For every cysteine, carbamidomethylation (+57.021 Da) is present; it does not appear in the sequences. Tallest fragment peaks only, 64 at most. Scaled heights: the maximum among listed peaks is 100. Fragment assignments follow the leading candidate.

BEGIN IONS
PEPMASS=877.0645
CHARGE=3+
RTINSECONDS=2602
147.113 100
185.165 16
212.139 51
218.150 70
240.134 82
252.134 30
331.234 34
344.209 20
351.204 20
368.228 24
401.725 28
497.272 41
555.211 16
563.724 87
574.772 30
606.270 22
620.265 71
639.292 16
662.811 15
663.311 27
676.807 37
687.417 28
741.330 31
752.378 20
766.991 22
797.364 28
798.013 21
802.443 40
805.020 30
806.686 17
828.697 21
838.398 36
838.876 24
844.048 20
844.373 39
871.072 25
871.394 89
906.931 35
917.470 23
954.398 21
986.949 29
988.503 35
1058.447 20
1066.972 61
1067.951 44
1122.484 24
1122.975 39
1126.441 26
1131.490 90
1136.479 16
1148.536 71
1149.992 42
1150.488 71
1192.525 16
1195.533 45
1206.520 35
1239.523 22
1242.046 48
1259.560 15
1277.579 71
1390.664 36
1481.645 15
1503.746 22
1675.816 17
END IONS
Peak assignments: 147.11 is y1 +K, 218.15 is y2 +A, 331.23 is y3 +L, 687.42 is y6 +RAE, 344.21 is y6^2, 802.44 is y7 +D, 401.73 is y7^2, 917.47 is y8 +D, 988.50 is y9 +A, 1148.54 is y10 +C, 574.77 is y10^2, 1277.58 is y11 +E, 639.29 is y11^2, 1390.66 is y12 +L, 1503.75 is y13 +L, 752.38 is y13^2, 838.40 is y15^2 +GD, 906.93 is y16^2 +H, 986.95 is y17^2 +C, 1131.49 is y19^2 +EC, 1195.53 is y20^2 +K, 240.13 is b2 +(+26.02)-VN, 368.23 is b3 +K, 497.27 is b4 +E, 954.40 is b7 +CCH, 1126.44 is b9 +GD, 563.72 is b9^2, 1239.52 is b10 +L, 620.27 is b10^2, 676.81 is b11^2 +L, 1481.65 is b12 +E, 741.33 is b12^2, 1206.52 is b20^2, 1242.05 is b21^2 +A, 1259.56 is y11-H2O, 1058.45 is y18-NH3^2, 1122.48 is y19-H2O^2, 1122.98 is y19-NH3^2, 351.20 is b3-NH3, 555.21 is b9-NH3^2, 212.14 is a2, 871.39 is p-NH3^3
Rank 1: (+26.02)-VNKECCHGDLLECADDRAELAK
Match probability: 75%
Competing matches: -
Precursor neutral mass: 2628.172 Da

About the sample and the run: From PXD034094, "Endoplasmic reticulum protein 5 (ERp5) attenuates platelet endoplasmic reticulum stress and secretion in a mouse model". Source species: Mus musculus. Experimental condition: genotype: wild type; material: platelet releasate; treatment: thrombin 0.5 U/ml; time: 5 min; sex: male. The peptides result from digestion with trypsin. Instrument: Q Exactive HF (fragmentation by HCD).